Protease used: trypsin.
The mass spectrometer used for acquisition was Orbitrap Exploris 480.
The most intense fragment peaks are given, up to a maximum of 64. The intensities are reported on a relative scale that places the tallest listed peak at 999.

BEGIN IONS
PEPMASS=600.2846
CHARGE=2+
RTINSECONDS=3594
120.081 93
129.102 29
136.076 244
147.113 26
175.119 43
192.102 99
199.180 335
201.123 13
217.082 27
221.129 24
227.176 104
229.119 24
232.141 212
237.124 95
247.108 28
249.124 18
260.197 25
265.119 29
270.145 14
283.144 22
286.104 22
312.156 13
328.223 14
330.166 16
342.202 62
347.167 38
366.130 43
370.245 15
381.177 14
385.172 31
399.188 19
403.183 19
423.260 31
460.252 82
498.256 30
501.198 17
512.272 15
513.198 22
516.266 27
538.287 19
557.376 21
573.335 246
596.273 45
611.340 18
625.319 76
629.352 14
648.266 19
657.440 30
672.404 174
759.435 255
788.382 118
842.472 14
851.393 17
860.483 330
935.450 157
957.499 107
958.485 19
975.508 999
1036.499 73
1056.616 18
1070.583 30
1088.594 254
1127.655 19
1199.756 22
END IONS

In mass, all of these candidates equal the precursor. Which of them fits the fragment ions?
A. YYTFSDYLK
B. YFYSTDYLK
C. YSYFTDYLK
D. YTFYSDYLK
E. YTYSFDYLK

YTFYSDYLK (D).

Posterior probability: 0.99
Peak identities: Imm-F = 120.081, y1-H2O = 129.102, Imm-Y = 136.076, y1 = 147.113, a2 = 237.124, b2-H2O = 247.108, y2 = 260.197, b2 = 265.119, y3 = 423.260, y4 = 538.287, y5 = 625.319, y6 = 788.382, y7 = 935.450, y8 = 1036.499